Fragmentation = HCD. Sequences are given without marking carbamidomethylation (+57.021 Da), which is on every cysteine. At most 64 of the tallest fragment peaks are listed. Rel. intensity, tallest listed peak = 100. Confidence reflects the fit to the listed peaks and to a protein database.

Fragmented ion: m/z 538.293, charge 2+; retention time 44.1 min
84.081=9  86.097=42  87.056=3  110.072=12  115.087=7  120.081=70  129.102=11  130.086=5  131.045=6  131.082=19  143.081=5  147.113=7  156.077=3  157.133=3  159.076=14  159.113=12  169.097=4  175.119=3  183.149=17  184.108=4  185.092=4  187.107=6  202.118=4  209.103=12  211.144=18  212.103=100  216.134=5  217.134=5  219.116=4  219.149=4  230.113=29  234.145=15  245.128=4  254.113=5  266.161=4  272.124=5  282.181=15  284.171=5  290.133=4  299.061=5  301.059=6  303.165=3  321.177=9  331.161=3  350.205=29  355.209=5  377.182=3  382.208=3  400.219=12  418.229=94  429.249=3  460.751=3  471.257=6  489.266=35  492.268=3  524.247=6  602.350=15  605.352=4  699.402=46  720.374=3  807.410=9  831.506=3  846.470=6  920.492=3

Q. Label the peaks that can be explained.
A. 147.113 (y1), 234.145 (y2), 321.177 (y3), 418.229 (y4), 489.266 (y5), 602.350 (y6), 699.402 (y7), 350.205 (y7++), 846.470 (y8), 131.045 (b1), 230.113 (b2), 377.182 (b3), 129.102 (y1-H2O), 130.086 (y1-NH3), 216.134 (y2-H2O), 303.165 (y3-H2O), 400.219 (y4-H2O), 471.257 (y5-H2O), 212.103 (b2-H2O), 202.118 (a2), 169.097 (internal-AP), 183.149 (internal-PL-CO), 185.092 (internal-PS), 211.144 (internal-PL), 217.134 (internal-FP-CO), 245.128 (internal-FP), 254.113 (internal-PSS-H2O), 272.124 (internal-PSS), 282.181 (internal-PLA), 429.249 (internal-FPLA), 84.081 (Imm-K-NH3), 86.097 (Imm-L/I), 120.081 (Imm-F)

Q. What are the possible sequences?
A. (+43.01)-SVFPLAPSSK
Estimated probability: 0.99

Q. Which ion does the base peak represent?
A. The ion b2-H2O gives the peak at m/z 212.103; it corresponds to the first 2 residues (SV), charge 1+ after loss of water.